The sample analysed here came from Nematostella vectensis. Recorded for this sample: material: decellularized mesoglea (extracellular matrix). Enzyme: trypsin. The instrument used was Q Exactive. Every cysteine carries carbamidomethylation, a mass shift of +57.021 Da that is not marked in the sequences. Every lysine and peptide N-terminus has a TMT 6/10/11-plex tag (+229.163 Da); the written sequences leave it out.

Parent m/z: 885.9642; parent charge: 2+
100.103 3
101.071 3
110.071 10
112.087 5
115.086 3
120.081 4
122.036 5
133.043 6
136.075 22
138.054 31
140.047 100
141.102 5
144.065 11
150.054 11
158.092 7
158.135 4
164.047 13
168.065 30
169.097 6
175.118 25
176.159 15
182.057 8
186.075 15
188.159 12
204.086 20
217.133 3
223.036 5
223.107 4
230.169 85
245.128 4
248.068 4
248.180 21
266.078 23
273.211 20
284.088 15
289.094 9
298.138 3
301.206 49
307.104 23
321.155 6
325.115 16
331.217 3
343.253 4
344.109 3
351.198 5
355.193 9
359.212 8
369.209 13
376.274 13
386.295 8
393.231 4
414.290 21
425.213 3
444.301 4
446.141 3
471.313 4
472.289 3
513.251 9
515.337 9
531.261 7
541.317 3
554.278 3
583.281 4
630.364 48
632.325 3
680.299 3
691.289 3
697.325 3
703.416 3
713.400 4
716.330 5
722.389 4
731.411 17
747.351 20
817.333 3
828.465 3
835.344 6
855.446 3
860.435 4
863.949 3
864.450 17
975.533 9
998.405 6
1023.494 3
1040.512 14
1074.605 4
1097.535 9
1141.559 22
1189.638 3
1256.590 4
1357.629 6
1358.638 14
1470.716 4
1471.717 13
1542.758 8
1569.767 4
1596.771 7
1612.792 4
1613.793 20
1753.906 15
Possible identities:
1. ALTDTPFVNGTSYR: confident
Formula: C76[13C]4H124N19[15N]O25
Error: -0.7 ppm
Share of listed intensity explained: 37%
Backbone bonds with an ion: 11 of 13
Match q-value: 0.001
Source protein: MPN domain-containing protein (NEMVEDRAFT_v1g185061, A7S335)
Protein's organism: Nematostella vectensis
Measured neutral mass: 1769.914 Da
Ion assignments: Imm-R-NH3 at 112.087 | Imm-F at 120.081 | Imm-Y at 136.075 | y1-NH3+ at 158.092 | y1+ at 175.118 | cleaved tag at 230.169 | a1+ at 273.211 | b1+ at 301.206 | y2-NH3+ at 321.155 | a2+ at 386.295 | b2+ at 414.290 | y3+ at 425.213 | b3+ at 515.337 | y5+ at 583.281 | b4+ at 630.364 | y6-NH3+ at 680.299 | y6+ at 697.325 | a5+ at 703.416 | b5-H2O+ at 713.400 | b5+ at 731.411 | b6+ at 828.465 | b7+ at 975.533 | y9-NH3+ at 1023.494 | y9+ at 1040.512 | b8+ at 1074.605 | y10+ at 1141.559 | y11+ at 1256.590 | y12+ at 1357.629 | y13+ at 1470.716